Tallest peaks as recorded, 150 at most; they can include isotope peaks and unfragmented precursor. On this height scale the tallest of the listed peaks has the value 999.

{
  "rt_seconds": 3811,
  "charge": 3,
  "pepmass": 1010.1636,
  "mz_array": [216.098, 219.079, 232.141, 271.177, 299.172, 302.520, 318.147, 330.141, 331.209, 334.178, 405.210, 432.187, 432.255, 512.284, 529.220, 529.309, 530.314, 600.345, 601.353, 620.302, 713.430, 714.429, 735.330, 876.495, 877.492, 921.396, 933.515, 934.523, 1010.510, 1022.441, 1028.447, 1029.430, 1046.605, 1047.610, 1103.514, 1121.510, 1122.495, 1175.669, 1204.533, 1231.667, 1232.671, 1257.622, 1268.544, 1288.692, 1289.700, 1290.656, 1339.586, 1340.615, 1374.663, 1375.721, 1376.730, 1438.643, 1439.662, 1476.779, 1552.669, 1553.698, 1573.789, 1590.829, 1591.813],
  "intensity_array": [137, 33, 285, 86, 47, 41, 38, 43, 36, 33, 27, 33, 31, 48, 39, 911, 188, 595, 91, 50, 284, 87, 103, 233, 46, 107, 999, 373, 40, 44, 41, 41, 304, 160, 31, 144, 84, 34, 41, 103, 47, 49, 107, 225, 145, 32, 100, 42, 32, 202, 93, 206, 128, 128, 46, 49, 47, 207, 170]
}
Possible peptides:
  AKAAYDDADTVM[+15.9949]AVNTSGGQIGYLAPTVGR - 0.99
Modified residues: oxidation on M12 | Formula: C129H206N36O46S | Precursor error: +2.7 ppm | Matched intensity: 90% | Bond coverage: 22 of 29 | Observed mass: 3027.469 Da | Order not shown by the fragments: A1-A3, A4-D6, A8-D9, G19-Q20, G29-R30
Fragment annotation:
m/z 933.515: y9
m/z 529.309: y5
m/z 600.345: y6
m/z 934.523: y9 isotope
m/z 1046.605: y10
m/z 232.141: y2
m/z 713.430: y7
m/z 876.495: y8
m/z 1288.692: y13
m/z 1590.829: y16
m/z 1438.643: b14
m/z 1375.721: y14
m/z 530.314: y5 isotope
m/z 1047.610: y10 isotope
m/z 1289.700: y13 isotope
m/z 1121.510: b11
m/z 216.098: int(NT)
m/z 1476.779: y15
m/z 921.396: b9
m/z 1268.544: b12
m/z 735.330: b7
m/z 1231.667: y12
m/z 1339.586: b13
m/z 1376.730: y14 isotope
m/z 601.353: y6 isotope
m/z 714.429: y7 isotope
m/z 271.177: b3
m/z 620.302: b6
m/z 512.284: y5-NH3
m/z 299.172: int(GQI)
m/z 1232.671: y12 isotope
m/z 1573.789: y16-NH3
m/z 1552.669: b15
m/z 877.492: y8 isotope
m/z 1022.441: b10
m/z 330.141: int(SGGQ)
m/z 1340.615: b27-H2O^2
m/z 318.147: int(VM[+15.9949]A)
m/z 331.209: y3
m/z 219.079: int(M[+15.9949]A)
m/z 334.178: int(IGY)
m/z 432.255: y4
m/z 1103.514: b11-H2O
m/z 405.210: int(GYLA)

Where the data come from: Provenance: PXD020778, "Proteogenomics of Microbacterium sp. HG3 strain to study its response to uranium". The specimen is from Microbacterium sp. Sample conditions: strain: HG3. The protease here was trypsin. For these measurements the instrument was Q Exactive HF.